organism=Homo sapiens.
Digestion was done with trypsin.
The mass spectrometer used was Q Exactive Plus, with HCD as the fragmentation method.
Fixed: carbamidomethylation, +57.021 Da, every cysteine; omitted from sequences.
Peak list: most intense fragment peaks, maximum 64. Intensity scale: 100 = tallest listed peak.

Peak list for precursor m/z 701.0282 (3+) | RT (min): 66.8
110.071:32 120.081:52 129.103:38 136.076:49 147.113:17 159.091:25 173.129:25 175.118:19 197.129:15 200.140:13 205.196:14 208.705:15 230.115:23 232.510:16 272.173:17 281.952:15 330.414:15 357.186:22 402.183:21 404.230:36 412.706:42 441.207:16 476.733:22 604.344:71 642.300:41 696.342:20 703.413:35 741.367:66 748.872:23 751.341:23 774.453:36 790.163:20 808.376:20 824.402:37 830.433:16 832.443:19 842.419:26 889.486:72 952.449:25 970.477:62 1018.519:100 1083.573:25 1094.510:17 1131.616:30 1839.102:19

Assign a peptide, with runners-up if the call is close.
TAHFANVTQIEDAVSLWAK (confident, 99%)

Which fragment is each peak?
110.071 immonium H
120.081 immonium F
129.103 y1-H2O
147.113 y1
159.091 immonium W
200.140 y2-H2O
230.115 internal TQ
404.230 y3
412.706 b8-H2O++
476.733 b9-H2O++
604.344 y5
642.300 b6
703.413 y6
741.367 b7
774.453 y7
824.402 b8-H2O
842.419 b8
889.486 y8
952.449 b9-H2O
970.477 b9
1018.519 y9
1083.573 b10
1131.616 y10

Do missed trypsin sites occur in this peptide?
Missed sites: 0.

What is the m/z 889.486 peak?
m/z 889.486 represents y8, namely the last 8 residues (DAVSLWAK), charge 1+.

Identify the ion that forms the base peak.
The peak at m/z 1018.519 is y9: the last 9 residues (EDAVSLWAK), charge 1+.